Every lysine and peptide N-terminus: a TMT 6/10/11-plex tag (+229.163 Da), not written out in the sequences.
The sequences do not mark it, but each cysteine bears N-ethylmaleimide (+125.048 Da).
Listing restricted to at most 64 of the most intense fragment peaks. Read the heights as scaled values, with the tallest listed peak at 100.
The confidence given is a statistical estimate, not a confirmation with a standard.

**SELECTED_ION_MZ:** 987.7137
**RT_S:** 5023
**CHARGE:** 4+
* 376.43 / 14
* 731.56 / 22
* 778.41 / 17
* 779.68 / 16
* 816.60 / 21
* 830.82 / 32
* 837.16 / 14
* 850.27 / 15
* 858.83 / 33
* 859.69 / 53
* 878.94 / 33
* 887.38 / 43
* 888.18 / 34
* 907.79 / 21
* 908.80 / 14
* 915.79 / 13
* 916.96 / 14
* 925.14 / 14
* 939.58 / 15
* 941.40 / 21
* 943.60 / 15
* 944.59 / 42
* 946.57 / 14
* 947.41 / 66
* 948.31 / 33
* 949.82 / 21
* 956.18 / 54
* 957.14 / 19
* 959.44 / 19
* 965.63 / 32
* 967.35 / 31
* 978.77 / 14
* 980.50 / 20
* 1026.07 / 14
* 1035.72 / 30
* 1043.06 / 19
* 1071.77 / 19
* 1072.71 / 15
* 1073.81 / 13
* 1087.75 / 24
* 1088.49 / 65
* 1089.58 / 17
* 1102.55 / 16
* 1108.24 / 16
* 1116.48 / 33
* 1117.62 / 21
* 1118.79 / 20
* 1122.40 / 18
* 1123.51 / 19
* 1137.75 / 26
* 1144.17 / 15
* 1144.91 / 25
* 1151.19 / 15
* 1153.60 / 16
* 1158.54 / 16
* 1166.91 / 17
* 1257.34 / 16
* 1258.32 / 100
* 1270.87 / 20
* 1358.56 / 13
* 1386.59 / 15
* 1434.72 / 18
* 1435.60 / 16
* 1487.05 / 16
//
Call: SNQEQMPTDSSPSGEEQLGGPCVLYCGPSNK [0.90]
Modified residues: only the fixed ones
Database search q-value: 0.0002
Order taken from the database: S1-Q5, P7-S11, P12-E16, Q17-L18, P21-Y25, G27-N30
Fragment assignments: y1 +K 376.43; y5 731.56; y6 +C 959.44; y11++ 830.82; b5 816.60; b6 +M 947.41; b11 1434.72; b16++ 967.35; b18++ +QL 1088.49; b19++ +G 1116.48; b6 M+1 948.31; b11 M+1 1435.60

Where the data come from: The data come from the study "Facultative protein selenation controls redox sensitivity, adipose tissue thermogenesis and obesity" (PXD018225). The biological source of the sample is Mus musculus. The peptides come from proteins digested with trypsin. The instrument in this experiment was LTQ Orbitrap Velos; ions were fragmented by CID. Expect fragment mass errors of up to 0.5 m/z.